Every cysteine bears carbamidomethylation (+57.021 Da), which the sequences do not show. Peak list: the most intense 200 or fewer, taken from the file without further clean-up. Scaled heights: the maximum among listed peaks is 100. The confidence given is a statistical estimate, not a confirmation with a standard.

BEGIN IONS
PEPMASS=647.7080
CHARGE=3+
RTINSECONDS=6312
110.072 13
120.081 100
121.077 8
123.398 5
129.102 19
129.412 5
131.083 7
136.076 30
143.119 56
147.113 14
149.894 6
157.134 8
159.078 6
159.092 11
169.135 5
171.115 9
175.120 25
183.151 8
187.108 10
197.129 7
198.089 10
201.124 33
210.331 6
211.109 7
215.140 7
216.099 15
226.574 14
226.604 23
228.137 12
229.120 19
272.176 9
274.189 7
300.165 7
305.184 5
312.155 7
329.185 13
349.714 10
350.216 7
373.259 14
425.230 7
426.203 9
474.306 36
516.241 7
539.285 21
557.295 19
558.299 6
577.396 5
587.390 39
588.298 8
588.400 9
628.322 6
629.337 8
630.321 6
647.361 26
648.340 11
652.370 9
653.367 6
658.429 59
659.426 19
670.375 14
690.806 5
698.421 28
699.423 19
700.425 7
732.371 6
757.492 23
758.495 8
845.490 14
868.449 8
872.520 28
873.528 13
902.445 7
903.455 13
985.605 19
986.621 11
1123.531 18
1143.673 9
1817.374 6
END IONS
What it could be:
* EVTNLLQSALDVALTVVR (high, 99%)
Theoretical neutral mass: 1940.0942 Da
Precursor error: +4.1 ppm
Share of listed intensity explained: 40%
Backbone bonds with an ion: 13 of 17
Order not fixed by the main ion series: E1-V2, T3-L5, S8-A9
Fragment ions: y1 (175.12), a2 (201.12), b2-H2O (211.11), b2 (229.12), y2 (274.19), b3-H2O (312.16), internal-TNL (329.19), y3 (373.26), b4-H2O (426.20), y4 (474.31), b5-H2O (539.29), b5 (557.30), b5 isotope (558.30), y5 (587.39), b6-H2O (652.37), y6 (658.43), y6 isotope (659.43), b6 (670.38), y7 (757.49), y7 isotope (758.50), b8-NH3 (868.45), y8 (872.52), y8 isotope (873.53), y9 (985.61), y11 (1143.67)

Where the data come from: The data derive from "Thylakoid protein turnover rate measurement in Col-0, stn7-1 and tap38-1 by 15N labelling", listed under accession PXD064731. Source species: Arabidopsis thaliana. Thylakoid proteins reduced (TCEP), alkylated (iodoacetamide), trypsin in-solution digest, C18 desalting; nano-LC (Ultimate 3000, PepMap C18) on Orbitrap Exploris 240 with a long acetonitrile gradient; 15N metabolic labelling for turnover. Sample conditions: strain: Col-0; genotype: wild type; treatment: 15N metabolic labelling. Proteolysis: trypsin. Mass spectrometer Orbitrap Exploris 240, fragmentation HCD.